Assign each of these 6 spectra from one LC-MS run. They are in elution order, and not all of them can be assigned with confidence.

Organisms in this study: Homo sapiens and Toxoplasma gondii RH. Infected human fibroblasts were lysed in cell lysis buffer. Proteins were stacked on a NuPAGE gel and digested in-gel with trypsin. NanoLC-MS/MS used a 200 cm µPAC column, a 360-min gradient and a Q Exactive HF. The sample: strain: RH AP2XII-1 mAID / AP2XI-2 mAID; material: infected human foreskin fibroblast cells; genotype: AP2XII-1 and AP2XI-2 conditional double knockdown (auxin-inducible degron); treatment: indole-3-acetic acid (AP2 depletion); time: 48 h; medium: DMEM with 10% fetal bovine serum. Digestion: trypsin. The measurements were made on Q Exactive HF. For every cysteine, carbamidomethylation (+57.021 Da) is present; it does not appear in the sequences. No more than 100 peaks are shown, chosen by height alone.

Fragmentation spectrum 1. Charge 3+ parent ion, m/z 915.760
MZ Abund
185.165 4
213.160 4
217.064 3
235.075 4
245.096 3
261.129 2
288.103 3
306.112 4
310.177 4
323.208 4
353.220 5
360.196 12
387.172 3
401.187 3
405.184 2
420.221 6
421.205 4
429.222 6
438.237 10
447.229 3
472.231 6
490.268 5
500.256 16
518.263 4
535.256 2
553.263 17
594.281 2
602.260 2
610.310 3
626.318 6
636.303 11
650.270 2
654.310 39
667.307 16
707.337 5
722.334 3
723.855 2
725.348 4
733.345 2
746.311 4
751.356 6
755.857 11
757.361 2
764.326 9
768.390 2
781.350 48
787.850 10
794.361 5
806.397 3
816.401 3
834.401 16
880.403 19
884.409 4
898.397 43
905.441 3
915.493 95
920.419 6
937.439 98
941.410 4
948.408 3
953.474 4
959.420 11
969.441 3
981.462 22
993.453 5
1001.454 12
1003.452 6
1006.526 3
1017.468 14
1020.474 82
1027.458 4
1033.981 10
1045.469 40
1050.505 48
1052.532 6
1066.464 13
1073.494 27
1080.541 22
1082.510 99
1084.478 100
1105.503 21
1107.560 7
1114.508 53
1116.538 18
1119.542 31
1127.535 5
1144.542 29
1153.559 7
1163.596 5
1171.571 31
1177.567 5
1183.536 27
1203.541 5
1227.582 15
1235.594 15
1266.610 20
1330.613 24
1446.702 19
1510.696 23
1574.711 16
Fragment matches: 185.165 [a2]; 213.160 [b2]; 288.103 [internal-M(ox)SA-H2O]; 306.112 [internal-M(ox)SA]; 310.177 [y2]; 323.208 [internal-PPK]; 360.196 [b3]; 421.205 [y3-NH3]; 429.222 [b4-H2O]; 438.237 [y3]; 447.229 [b4]; 490.268 [a5]; 500.256 [b5-H2O]; 518.263 [b5]; 535.256 [y4-H2O]; 553.263 [y4]; 654.310 [internal-PPKDDT]; 667.307 [y5]; 764.326 [y6-NH3]; 781.350 [y6]; 787.850 [y13++]; 920.419 [y8-NH3]; 937.439 [y8]; 1006.526 [b10-CH4SO]; 1105.503 [y19-H2O++]; 1114.508 [y19++]; 1153.559 [b11-H2O]; 1171.571 [b11]; 1574.711 [y13]
Peptide call: VIM(ox)SAPPKDDTPM(diox)FVMGVNNDQYK (55%) or VIM(ox)SAPPKDDTPMFVM(diox)GVNNDQYK (30%)
The site of the modification is ambiguous.

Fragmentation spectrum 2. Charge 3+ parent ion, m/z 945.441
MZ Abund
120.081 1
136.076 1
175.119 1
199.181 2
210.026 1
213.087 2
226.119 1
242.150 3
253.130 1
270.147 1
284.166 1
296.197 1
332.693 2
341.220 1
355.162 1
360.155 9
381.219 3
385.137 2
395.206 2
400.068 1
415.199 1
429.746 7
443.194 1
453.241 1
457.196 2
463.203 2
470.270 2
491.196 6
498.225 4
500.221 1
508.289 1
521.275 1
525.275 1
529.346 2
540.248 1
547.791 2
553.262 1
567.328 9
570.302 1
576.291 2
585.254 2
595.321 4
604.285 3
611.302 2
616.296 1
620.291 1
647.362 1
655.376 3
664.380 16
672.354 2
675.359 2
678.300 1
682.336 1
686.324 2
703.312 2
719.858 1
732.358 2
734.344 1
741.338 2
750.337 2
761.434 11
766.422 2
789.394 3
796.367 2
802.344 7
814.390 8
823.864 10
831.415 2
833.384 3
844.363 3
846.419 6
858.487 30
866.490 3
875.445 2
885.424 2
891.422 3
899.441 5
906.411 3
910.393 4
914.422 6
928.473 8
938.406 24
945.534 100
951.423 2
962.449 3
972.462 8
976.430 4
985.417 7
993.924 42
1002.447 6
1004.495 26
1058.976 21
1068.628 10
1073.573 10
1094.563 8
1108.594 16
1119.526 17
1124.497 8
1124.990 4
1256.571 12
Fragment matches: 120.081 [imm. F]; 136.076 [imm. Y]; 175.119 [y1]; 199.181 [a2]; 213.087 [internal-PD]; 242.150 [internal-IQ]; 360.155 [internal-PDF]; 395.206 [y3]; 415.199 [y8-NH3++]; 491.196 [internal-PDFM]; 508.289 [y4]; 595.321 [y5]; 604.285 [internal-PDFMI]; 741.338 [y14-H2O++]; 750.337 [y14++]; 789.394 [y7]; 823.864 [y15++]; 846.419 [y8]; 906.411 [b16-H2O++]; 938.406 [y18++]; 993.924 [y19-NH3++]; 1002.447 [y19++]; 1004.495 [y10]; 1058.976 [y20++]; 1119.526 [y11]; 1124.497 [y21++]; 1124.990 [y21++ isotope]; 1256.571 [y12]
Peptide call: IIPDFMIQGGDFENHN(deam)GTGGHSIYGR with an M+1 precursor (50%)

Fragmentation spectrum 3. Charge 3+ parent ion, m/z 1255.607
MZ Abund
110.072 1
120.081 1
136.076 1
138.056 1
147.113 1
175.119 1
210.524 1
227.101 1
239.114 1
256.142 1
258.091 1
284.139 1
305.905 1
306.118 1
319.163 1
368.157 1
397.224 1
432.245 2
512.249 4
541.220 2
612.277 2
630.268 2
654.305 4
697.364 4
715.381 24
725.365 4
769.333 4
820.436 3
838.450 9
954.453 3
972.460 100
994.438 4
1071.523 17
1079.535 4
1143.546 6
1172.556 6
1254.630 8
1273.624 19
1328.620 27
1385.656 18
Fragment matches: 110.072 [imm. H]; 120.081 [imm. F]; 147.113 [y1]; 227.101 [internal-EP]; 239.114 [b2]; 256.142 [internal-PW-CO]; 258.091 [internal-PC]; 284.139 [internal-PW]; 319.163 [y3]; 368.157 [b3]; 397.224 [internal-PWL]; 432.245 [y4]; 512.249 [internal-PWLD]; 541.220 [internal-PCPW]; 612.277 [b5]; 654.305 [internal-PCPWL]; 697.364 [y6-H2O]; 715.381 [y6]; 725.365 [b6]; 769.333 [internal-PCPWLD]; 820.436 [b7-H2O]; 838.450 [b7]; 954.453 [y8-H2O]; 972.460 [y8]; 1071.523 [y9]; 1143.546 [b10]; 1172.556 [y10]; 1273.624 [y11]; 1328.620 [b12]; 1385.656 [b13]
Peptide call: HTEPFLLSM(ox)ANAGPNTNGSQFFITTVPCPWLDGK with an M+1 precursor (70%) or HTEPFLLSM(ox)ANAGPNTN(deam)GSQFFITTVPCPWLDGK (15%)
Either deamidation, or the instrument picked a heavier isotope.

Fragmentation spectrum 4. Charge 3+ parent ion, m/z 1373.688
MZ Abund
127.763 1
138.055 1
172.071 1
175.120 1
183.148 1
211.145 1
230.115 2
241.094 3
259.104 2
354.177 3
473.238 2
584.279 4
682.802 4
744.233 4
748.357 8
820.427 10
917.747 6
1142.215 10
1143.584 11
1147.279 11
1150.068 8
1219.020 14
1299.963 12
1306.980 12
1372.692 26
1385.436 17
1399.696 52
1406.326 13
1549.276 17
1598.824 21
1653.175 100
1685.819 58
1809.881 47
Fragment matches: 172.071 [b2]; 175.120 [y1]; 241.094 [b3-H2O]; 259.104 [b3]; 354.177 [b4-H2O]; 473.238 [b5]; 584.279 [b6-NH3]; 748.357 [b7]; 820.427 [y7]; 1399.696 [y25++]; 1809.881 [y16]
Peptide call: NGSITQFPILTM(ox)PNDDITHPVPDLTGYITEGQVFVDR with an M+2 precursor (55%)

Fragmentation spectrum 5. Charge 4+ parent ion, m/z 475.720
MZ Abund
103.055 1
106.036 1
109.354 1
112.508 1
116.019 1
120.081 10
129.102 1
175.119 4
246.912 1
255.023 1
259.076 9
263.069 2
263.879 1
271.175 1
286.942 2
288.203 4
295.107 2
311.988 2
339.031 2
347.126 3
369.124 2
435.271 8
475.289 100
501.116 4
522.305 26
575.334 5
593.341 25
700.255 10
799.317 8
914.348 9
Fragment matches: 120.081 [imm. F]; 175.119 [y1]; 263.069 [internal-DM(ox)]; 271.175 [y2-NH3]; 288.203 [y2]; 435.271 [y3]; 522.305 [y4]; 575.334 [y5-H2O]; 593.341 [y5]; 700.255 [b6]; 799.317 [b7]; 914.348 [b8]
Peptide call: FGVEQDVDM(ox)VFASFIR plus an aluminium ion in place of three protons (+23.958 Da), site not determined (90%)
Protein: Pyruvate kinase PKM (PKM, P14618)

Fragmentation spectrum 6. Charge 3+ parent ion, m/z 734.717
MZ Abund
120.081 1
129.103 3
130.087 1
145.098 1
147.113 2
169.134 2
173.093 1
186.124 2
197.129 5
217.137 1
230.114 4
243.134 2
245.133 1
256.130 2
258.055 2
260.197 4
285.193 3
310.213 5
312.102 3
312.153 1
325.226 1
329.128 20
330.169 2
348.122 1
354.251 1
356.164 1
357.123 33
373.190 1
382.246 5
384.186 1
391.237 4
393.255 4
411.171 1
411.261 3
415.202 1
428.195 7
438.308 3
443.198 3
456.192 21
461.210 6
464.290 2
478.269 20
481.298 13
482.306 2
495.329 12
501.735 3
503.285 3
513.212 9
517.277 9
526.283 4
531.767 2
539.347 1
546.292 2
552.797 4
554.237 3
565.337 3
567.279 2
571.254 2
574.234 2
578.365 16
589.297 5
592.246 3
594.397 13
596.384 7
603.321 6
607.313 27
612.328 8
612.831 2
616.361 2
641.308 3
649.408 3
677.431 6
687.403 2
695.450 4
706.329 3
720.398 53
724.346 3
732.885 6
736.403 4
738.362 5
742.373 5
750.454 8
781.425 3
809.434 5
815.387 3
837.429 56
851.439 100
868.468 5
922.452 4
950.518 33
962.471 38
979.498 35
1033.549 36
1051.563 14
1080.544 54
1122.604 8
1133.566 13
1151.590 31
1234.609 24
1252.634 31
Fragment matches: 129.103 [y1-H2O]; 130.087 [y1-NH3]; 145.098 [internal-TA-CO]; 147.113 [y1]; 169.134 [internal-PV-CO]; 173.093 [internal-TA]; 186.124 [internal-GK]; 197.129 [internal-PV]; 217.137 [internal-ML-CO]; 230.114 [internal-TQ]; 243.134 [internal-LE]; 245.133 [internal-ML]; 258.055 [b2]; 260.197 [y2]; 285.193 [internal-VGK]; 310.213 [internal-PVI]; 312.153 [b6-H2O++]; 325.226 [internal-KPV]; 329.128 [a3]; 330.169 [internal-LES]; 348.122 [internal-ESM]; 357.123 [b3]; 373.190 [internal-QML]; 382.246 [internal-VGKP]; 391.237 [y3]; 411.261 [internal-PVIT]; 428.195 [a4]; 438.308 [internal-KPVI]; 456.192 [b4]; 461.210 [internal-MLES]; 478.269 [y4]; 513.212 [b5]; 517.277 [b10-H2O++]; 526.283 [b10++]; 531.767 [y9-H2O++]; 552.797 [b11-H2O++]; 589.297 [y5-H2O]; 603.321 [b12-H2O++]; 607.313 [y5]; 612.328 [b12++]; 612.831 [b12++ isotope]; 641.308 [b6]; 720.398 [y6]; 738.362 [b7]; 781.425 [y14++]; 809.434 [a8]; 837.429 [b8]; 851.439 [y7]; 950.518 [b9]; 962.471 [y8-NH3]; 979.498 [y8]; 1033.549 [b10-H2O]; 1051.563 [b10]; 1080.544 [y9]; 1122.604 [b11]; 1133.566 [y10-H2O]; 1151.590 [y10]; 1234.609 [y11-H2O]; 1252.634 [y11]
Peptide call: CN(-nh3)VVGKPVITATQMLESMIK (75%)